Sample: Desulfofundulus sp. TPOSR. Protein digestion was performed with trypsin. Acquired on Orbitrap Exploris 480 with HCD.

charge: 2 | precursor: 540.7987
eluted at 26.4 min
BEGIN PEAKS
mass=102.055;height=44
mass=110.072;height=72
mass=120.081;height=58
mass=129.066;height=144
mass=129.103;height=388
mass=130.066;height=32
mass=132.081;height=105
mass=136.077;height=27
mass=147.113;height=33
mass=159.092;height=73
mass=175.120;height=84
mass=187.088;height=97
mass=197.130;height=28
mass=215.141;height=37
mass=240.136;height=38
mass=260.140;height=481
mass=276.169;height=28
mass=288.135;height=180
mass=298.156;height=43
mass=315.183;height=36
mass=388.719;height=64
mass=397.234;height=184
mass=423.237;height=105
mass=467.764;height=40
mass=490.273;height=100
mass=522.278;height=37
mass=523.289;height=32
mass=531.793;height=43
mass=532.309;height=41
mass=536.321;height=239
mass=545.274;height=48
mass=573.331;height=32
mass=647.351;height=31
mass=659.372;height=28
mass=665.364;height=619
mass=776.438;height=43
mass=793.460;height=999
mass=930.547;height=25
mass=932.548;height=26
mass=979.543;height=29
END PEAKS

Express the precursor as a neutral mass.
The value is 1079.583 Da, the product of (m/z − 1.00728) and 2.

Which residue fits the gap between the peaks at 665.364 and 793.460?
The residue mass of lysine (K) is 128.095, which matches the gap of 128.096.

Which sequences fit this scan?
TWKELFTR, 99%

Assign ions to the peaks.
y1 +R 175.120, y2 +T 276.169, y3 +F 423.237, y4 +L 536.321, y5 +E 665.364, y6 +K 793.460, y6²⁺ 397.234, y7 +W 979.543, y7²⁺ 490.273, b2 +TW 288.135, b4 +KE 545.274, y5-H2O 647.351, y6-NH3 776.438, y6-NH3²⁺ 388.719, a2 260.140, prec-H2O²⁺ 531.793, internal-WK 315.183, immonium E 102.055, immonium F 120.081, immonium W 159.092

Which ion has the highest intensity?
The annotation at m/z 793.460 is y6, which stands for the last 6 residues (KELFTR), charge 1+.

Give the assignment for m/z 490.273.
That peak, m/z 490.273, is y7²⁺: the last 7 residues (WKELFTR), charge 2+.

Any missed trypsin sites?
Total missed: 1 (after K3).